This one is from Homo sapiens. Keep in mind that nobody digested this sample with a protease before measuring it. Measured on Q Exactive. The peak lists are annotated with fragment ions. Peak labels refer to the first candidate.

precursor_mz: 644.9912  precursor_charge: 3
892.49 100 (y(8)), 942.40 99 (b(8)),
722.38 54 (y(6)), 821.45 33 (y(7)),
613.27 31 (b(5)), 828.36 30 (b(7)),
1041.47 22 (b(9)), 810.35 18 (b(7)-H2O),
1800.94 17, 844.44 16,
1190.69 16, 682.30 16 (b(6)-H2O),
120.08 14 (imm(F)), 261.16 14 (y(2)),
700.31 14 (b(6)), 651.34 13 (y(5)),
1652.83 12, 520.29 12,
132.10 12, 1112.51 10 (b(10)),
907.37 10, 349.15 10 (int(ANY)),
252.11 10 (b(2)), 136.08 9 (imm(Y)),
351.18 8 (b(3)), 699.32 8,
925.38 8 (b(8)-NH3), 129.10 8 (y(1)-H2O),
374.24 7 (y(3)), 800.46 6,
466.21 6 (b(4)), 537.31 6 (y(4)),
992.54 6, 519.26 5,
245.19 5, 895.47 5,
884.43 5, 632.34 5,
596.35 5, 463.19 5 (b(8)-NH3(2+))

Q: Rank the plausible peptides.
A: NHVDFSQNVAVANYINK (confident)

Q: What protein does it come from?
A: Neuroserpin (SERPINI1, Q99574), residues 137 to 153.

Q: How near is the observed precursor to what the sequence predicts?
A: Calc. m/z 644.9903, error +1.4 ppm.

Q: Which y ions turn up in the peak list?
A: y2, y3, y4, y5, y6, y7 and y8.